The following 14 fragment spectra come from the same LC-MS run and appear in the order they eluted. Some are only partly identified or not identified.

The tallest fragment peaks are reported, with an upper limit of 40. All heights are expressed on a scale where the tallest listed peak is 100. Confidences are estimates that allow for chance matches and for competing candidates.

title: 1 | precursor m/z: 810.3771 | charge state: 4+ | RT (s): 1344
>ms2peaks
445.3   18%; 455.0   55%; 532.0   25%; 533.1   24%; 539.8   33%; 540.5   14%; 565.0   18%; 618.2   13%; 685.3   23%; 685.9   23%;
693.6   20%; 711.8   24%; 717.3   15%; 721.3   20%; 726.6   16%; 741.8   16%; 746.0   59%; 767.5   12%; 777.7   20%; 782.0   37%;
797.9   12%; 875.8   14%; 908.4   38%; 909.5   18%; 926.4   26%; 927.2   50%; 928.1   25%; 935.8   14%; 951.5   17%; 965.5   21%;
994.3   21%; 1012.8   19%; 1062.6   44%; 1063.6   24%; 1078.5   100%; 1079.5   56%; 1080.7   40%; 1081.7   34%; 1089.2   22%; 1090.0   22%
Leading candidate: DGSP(ox)GGKGDRGENGSP(ox)GAP(ox)GAPGHP(ox)GPP(ox)GPVGPSGK (30%)
Observed mass: 3237.479 Da
Fragment ions:
y5	445.3
y10	908.4
y10^2+	455.0
y11	965.5
y12	1078.5
y12^2+	539.8
b21^2+	935.8
y21^3+ or b21-18^3+	618.2
b24^3+ or y16^2+	721.3
b23^2+ or b34^3+	1012.8
y10 iso1	909.5
y12 iso1	1079.5

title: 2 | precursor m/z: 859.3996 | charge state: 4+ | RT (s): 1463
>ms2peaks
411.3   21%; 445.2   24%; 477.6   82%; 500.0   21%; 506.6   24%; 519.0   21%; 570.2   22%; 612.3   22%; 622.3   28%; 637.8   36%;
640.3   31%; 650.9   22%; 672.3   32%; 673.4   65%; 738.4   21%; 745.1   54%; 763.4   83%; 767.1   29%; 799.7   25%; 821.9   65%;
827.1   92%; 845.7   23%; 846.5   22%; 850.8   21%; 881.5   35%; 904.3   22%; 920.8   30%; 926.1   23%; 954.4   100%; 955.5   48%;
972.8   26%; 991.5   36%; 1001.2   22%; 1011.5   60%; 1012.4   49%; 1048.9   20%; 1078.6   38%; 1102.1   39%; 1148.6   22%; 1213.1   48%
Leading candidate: GNSGEP(ox)GAP(ox)GNKGDTGAKGEPGATGVQGPP(ox)GPAGEEGK (25%); or GNSGEP(ox)GAPGNKGDTGAKGEP(ox)GATGVQGPP(ox)GPAGEEGK (5%); or GNSGEPGAP(ox)GNKGDTGAKGEP(ox)GATGVQGPP(ox)GPAGEEGK (5%)
The doubt is over which residue is modified.
Observed mass: 3433.569 Da
Fragment ions for the leading candidate:
y10	954.4
y11	1011.5
y20^2+	904.3
b5	445.2
b21^3+	637.8
b26^2+	1148.6
b33^3+	972.8
y10 iso1	955.5
y11 iso1	1012.4

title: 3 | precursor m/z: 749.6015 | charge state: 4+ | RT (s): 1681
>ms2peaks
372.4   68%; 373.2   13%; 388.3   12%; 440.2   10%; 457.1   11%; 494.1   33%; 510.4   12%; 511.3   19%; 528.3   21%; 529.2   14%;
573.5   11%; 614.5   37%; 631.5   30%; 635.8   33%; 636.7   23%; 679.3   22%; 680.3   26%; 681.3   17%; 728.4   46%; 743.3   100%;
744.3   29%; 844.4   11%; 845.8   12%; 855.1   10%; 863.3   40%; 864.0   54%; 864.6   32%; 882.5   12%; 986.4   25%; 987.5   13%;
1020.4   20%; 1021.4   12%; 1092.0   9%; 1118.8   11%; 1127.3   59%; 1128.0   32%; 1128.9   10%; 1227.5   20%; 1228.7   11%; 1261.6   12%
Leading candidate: NGEKGETGAP(ox)GLKGENGLP(ox)GDNGAP(ox)GPM(ox)GPR (15%); or NGEKGETGAP(ox)GLKGENGLP(ox)GDNGAP(ox)GP(ox)MGPR (10%); or NGEKGETGAP(ox)GLKGENGLP(ox)GDNGAP(ox)GPMGP(ox)R (10%)
The doubt is over which residue is modified.
Observed mass: 2994.377 Da
Fragment ions for the leading candidate:
y5	573.5
y7	743.3
y7^2+	372.4
y13^2+	635.8
y21^2+	1020.4
y21^3+	680.3
b9	844.4
b18^2+	863.3
b23^2+	1092.0
b23^3+	728.4
b24^2+	1127.3
a11	986.4
a13	1227.5
y7 iso1	744.3

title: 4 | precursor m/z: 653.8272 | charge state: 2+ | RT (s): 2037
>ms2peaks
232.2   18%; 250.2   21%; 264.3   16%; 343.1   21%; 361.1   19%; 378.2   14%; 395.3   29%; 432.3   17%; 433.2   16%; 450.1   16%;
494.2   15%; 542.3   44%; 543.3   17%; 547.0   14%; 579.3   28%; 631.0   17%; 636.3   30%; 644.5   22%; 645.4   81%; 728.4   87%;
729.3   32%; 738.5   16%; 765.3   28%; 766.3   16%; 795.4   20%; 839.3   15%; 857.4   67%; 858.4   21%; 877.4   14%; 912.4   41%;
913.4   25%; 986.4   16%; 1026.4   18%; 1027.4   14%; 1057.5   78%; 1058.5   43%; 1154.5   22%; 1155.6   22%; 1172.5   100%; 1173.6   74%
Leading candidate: K(+6)DAEEWFNQK(+6) (99%)
Modifications: a heavy SILAC label on K1 and a heavy SILAC label on K10 | Formula: C46[13C]12H83N15O19 | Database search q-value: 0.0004 | Protein: Keratin, type I cytoskeletal 10 (Krt10, P02535) | Location: 332-341 | Taxon: Mus musculus | Observed mass: 1305.640 Da | Order not shown by the fragments: none
Fragment ions:
y3	395.3
y4	542.3
y5	728.4
y6	857.4
y7	986.4
y7^2+	494.2
y8	1057.5
y9	1172.5
b2	250.2
b4	450.1
b5	579.3
b6	765.3
b7	912.4
b8	1026.4
b9	1154.5
y3-17	378.2
y6-18	839.3
b2-18	232.2
b4-18	432.3
y4 iso1	543.3
y5 iso1	729.3
b6 iso1	766.3
y6 iso1	858.4
b7 iso1	913.4
b8 iso1	1027.4
y8 iso1	1058.5
y9 iso1	1173.6

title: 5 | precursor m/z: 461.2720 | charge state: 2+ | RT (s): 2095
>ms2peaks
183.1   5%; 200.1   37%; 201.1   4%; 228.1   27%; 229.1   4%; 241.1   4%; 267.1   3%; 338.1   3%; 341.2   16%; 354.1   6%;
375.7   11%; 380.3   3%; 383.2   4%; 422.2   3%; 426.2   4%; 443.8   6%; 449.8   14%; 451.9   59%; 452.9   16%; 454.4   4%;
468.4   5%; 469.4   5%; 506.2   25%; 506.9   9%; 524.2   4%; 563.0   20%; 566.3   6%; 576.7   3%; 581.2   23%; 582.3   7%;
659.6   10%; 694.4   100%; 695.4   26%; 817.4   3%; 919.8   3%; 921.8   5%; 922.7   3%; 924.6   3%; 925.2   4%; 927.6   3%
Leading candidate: NIILEEGK(+6) (40%)
Observed mass: 920.529 Da
Fragment ions:
y5	581.2
y6	694.4
b2	228.1
b3	341.2
b4	454.4
b5-17	566.3
a2	200.1
prec-18^2+	451.9
y5 iso1	582.3

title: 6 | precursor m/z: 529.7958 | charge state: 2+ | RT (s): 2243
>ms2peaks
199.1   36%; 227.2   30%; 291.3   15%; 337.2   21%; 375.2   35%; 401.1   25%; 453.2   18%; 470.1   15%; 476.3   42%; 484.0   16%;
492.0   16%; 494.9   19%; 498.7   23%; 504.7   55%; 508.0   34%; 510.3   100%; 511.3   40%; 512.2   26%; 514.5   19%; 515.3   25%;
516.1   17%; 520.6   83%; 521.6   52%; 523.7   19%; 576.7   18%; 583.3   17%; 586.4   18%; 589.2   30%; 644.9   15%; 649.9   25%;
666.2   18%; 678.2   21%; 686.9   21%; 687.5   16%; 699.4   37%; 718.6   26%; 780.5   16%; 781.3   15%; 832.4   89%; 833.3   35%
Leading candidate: LINELTAQ(deam)R (98%)
Modifications: deamidation on Q8 | Formula: C45H79N13O16 | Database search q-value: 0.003 | Observed mass: 1057.577 Da | Order not shown by the fragments: N3-E4, A7-R9
Fragment ions:
y3	375.2
y4	476.3
y5	589.2
y7	832.4
b2	227.2
b5	583.3
b4-17	453.2
a2	199.1
prec-18^2+	520.6
y7 iso1	833.3

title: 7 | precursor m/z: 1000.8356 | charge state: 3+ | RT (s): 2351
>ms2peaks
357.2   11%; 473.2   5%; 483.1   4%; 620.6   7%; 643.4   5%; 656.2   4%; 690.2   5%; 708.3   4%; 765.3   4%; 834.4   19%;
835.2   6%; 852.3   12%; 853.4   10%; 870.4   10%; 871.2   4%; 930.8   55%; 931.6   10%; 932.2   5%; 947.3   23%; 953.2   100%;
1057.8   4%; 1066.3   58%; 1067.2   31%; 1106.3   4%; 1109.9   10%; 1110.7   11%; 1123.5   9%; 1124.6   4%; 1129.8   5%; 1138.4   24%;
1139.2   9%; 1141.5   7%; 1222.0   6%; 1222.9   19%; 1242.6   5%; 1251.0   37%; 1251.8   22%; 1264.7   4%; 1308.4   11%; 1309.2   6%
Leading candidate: GSP(ox)GADGPAGSP(ox)GTPGPQGIAGQRGVVGLP(ox)GQR (35%)
Observed mass: 2999.485 Da
Fragment ions:
y4	473.2
y6	643.4
y13^2+	656.2
y19^2+	930.8
y22^2+	1066.3
y23^2+	1109.9
y24^2+	1138.4
y26^2+	1222.0
y27^2+	1251.0
y27^3+	834.4
y28^2+	1308.4
y31^3+	953.2
b11	870.4
b14	1141.5
b29^2+	1264.7
b6-18	483.1
b9-18	708.3
b10-18	765.3
b11-18	852.3
b14-18	1123.5
b11 iso1	871.2
b14-18 iso1	1124.6

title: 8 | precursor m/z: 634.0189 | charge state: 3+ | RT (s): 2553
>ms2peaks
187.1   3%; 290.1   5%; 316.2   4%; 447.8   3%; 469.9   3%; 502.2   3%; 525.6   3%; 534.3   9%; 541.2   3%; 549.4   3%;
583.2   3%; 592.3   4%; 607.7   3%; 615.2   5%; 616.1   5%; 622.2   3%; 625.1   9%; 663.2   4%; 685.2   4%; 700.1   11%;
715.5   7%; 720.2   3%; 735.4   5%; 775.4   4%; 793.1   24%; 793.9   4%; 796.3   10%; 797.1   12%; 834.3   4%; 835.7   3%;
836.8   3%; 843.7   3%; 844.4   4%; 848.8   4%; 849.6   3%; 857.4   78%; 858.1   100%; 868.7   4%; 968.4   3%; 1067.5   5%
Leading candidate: SVEDAQDVSLALTQK(+6)GVK(+6) (90%)
Modifications: a heavy SILAC label on K15 and a heavy SILAC label on K18 | Formula: C68[13C]12H138N22O30 | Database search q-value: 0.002 | Protein: Collagen alpha-3(VI) chain (Col6a3, E9PWQ3) | Location: 1752-1769 | Taxon: Mus musculus | Observed mass: 1899.035 Da | Order not shown by the fragments: S1-V2, Q6-V8, S9-K15, G16-K18
Fragment ions:
y13^2+	700.1
y14^2+	735.4
y15^2+	793.1
y16^2+	857.4
b2	187.1
b3	316.2
b5	502.2
b8	844.4
b15^2+	796.3
b11-18^2+	549.4

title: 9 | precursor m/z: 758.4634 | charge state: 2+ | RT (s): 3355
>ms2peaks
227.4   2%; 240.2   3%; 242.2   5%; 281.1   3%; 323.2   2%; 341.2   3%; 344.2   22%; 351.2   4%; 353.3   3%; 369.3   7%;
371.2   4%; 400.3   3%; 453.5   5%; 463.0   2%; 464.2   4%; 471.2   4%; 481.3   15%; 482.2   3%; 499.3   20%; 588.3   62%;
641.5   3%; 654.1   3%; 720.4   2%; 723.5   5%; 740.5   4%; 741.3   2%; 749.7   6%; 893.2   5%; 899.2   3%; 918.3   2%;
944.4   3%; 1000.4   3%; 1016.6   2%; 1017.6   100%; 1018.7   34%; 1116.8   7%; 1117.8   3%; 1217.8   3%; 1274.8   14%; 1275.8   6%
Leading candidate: LQGTVPSLNLVLQK(+6) (90%)
Modifications: a heavy SILAC label on K14 | Formula: C62[13C]6H120N18O20 | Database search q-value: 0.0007 | Observed mass: 1514.912 Da | Order not shown by the fragments: L1-Q2, G3-T4, P6-L8, N9-K14
Fragment ions:
y6	720.4
y9	1017.6
y10	1116.8
y12	1274.8
b2	242.2
b4	400.3
b5	499.3
b5-18	481.3
a5	471.2
y9 iso1	1018.7
y10 iso1	1117.8
y12 iso1	1275.8

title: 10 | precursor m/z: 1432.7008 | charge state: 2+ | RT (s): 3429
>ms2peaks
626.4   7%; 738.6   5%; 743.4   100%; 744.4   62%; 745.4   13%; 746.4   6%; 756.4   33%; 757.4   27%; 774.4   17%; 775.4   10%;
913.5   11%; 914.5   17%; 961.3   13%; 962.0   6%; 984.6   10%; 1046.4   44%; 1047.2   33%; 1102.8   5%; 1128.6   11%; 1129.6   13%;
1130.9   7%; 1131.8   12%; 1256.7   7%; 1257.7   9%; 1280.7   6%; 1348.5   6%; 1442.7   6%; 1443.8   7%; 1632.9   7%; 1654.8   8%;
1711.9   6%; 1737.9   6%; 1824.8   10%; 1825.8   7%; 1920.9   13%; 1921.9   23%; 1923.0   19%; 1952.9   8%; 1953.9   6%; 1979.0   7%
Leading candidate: GFTGLQGLP(ox)GPP(ox)GPNGEQGSAGIP(ox)GPFGPR (30%)
Observed mass: 2863.387 Da
Fragment ions:
y7	743.4
y9	913.5
y10	984.6
y12	1128.6
y13	1256.7
y15	1442.7
y20	1920.9
y20^2+	961.3
y22^2+	1046.4
y23^2+	1102.8
y24^2+	1130.9
b8	774.4
b8-18	756.4
a14	1280.7
y7 iso1	744.4
b8 iso1	775.4

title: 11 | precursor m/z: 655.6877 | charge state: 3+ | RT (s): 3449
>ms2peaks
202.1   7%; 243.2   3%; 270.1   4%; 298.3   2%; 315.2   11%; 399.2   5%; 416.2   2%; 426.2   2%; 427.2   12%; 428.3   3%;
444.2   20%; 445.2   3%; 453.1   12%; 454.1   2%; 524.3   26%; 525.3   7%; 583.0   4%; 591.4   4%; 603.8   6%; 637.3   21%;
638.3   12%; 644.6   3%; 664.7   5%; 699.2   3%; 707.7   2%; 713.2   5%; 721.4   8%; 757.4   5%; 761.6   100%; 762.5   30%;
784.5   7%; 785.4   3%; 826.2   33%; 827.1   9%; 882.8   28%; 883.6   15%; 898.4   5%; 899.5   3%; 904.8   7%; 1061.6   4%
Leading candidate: AK(+6)DINQEVYNFLATAGAK(+6) (90%)
Modifications: a heavy SILAC label on K2 and a heavy SILAC label on K18 | Formula: C75[13C]12H137N23O28 | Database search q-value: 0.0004 | Protein: Aconitate hydratase, mitochondrial (Aco2, Q99KI0) | Location: 143-160 | Taxon: Mus musculus | Observed mass: 1964.041 Da | Order not shown by the fragments: A1-V8, T14-K18
Fragment ions:
y5	453.1
y6	524.3
y7	637.3
y8	784.5
y9	898.4
y10	1061.6
b10^2+	591.4
b12^2+	721.4
b4-18	416.2
y5 iso1	454.1
y6 iso1	525.3
y7 iso1	638.3
y8 iso1	785.4
y9 iso1	899.5

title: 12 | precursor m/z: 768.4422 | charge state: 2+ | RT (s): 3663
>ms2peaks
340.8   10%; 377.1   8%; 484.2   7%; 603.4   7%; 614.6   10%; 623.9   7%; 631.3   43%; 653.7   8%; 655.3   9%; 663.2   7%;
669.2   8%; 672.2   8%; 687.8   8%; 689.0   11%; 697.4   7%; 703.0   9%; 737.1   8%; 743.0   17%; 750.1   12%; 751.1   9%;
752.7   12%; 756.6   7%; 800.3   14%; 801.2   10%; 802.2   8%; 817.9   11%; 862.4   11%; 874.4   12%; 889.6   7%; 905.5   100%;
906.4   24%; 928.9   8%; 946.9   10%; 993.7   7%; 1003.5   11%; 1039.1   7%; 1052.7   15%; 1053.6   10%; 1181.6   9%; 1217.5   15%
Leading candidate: ILEQFPGGSIDLLK(+6) (75%)
Observed mass: 1534.870 Da
Fragment ions:
y9	905.5
y10	1052.7
y12^2+	655.3
b4	484.2
b5	631.3
y13-18^2+	703.0
a5	603.4
y9 iso1	906.4
y10 iso1	1053.6

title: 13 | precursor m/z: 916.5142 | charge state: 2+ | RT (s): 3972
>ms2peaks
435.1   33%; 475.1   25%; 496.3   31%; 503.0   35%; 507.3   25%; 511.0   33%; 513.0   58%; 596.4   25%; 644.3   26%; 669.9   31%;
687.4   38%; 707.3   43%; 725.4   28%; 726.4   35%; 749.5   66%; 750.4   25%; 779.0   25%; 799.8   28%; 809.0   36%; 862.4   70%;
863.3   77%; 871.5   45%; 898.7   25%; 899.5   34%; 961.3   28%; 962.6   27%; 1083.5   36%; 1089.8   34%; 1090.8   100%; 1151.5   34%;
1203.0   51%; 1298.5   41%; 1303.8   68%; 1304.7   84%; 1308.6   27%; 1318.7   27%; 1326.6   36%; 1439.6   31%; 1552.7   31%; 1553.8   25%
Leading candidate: ENDAVTIQVLNQLIQK(+6) (90%)
Modifications: a heavy SILAC label on K16 | Formula: C73[13C]6H136N22O27 | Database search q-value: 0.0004 | Protein: Vacuolar protein sorting-associated protein 35 (Vps35, Q9EQH3) | Location: 734-749 | Taxon: Mus musculus | Observed mass: 1831.014 Da | Order not shown by the fragments: E1-V5, N11-Q12, L13-K16
Fragment ions:
y4	507.3
y6	749.5
y7	862.4
y8	961.3
y9	1089.8
y10	1203.0
y11	1303.8
b8	871.5
b10	1083.5
b7-18	725.4
b7-17	726.4
b12-17	1308.6
y6 iso1	750.4

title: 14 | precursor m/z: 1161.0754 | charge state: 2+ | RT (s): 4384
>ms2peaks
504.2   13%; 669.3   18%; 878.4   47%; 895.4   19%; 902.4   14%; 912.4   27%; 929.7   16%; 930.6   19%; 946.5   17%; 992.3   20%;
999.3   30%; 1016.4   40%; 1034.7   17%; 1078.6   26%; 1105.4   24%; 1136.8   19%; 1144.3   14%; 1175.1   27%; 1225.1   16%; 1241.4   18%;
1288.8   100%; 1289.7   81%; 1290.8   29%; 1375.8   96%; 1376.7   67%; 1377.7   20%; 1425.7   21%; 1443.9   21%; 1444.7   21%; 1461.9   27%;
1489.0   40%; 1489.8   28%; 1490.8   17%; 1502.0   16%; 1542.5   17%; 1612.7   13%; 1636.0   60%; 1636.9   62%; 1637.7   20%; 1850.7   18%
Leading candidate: NDNDNIFLSPLSISTAFAM(ox)TK(+6) (90%)
Modifications: oxidation on M19 and a heavy SILAC label on K21 | Formula: C95[13C]6H159N25O35S | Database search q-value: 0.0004 | Protein: Antithrombin-III (Serpinc1, P32261) | Location: 104-124 | Taxon: Mus musculus | Observed mass: 2320.136 Da | Order not shown by the fragments: N1-I6, P10-L11, S12-I13, S14-K21
Fragment ions:
y8	878.4
y10	1078.6
y12	1288.8
y13	1375.8
y14	1489.0
y15	1636.0
b8	946.5
b13	1443.9
b6-17	669.3
b9-17	1016.4
b13-18	1425.7
y12 iso1	1289.7
y13 iso1	1376.7
b13 iso1	1444.7
y14 iso1	1489.8
y15 iso1	1636.9

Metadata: Sample from Mus musculus. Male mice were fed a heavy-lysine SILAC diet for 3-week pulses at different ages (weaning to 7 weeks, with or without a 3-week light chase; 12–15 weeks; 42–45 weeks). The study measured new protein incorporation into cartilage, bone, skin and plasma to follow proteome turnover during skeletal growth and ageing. Recorded for this sample: treatment: pulsed SILAC heavy lysine diet. Proteolysis was carried out with trypsin. Fragmentation type: CID. Fragments were measured at unit resolution, so match them within 0.5 m/z.